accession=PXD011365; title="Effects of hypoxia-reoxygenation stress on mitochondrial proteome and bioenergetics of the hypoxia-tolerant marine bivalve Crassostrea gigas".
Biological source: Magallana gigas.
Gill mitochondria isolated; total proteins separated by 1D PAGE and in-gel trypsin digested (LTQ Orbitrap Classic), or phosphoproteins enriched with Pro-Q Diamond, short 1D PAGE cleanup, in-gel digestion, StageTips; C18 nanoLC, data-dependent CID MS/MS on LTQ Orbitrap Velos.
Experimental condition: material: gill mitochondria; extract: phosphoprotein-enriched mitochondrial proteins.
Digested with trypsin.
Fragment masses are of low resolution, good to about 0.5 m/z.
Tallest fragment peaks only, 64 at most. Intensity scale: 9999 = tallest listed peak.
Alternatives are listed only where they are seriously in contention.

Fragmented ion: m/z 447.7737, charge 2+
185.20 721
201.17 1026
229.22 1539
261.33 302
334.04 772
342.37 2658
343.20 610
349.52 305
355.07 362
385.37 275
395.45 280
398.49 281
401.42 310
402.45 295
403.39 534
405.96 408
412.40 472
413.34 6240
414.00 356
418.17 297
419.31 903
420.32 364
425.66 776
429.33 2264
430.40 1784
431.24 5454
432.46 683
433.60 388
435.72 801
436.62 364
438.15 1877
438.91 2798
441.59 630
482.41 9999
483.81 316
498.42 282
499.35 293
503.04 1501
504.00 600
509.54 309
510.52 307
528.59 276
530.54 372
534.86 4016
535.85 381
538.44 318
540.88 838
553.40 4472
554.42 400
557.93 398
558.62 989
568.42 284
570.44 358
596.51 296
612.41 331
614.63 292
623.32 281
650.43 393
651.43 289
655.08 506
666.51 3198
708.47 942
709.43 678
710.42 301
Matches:
- DLLAPLPR, probability 98%
Chemical formula: C41H71N11O11 | Error: -0.7 ppm | From protein: SLIT-ROBO Rho GTPase-activating protein 1 (CGI_10021472, K1Q0J3) | Protein's organism: Magallana gigas | Measured neutral mass: 893.533 Da
Explained peaks: 201.17 = a2, 229.22 = b2, 342.37 = b3, 385.37 = y3, 413.34 = b4, 438.91 = precursor-H2O(2+), 482.41 = y4, 553.40 = y5, 554.42 = y5 iso1, 666.51 = y6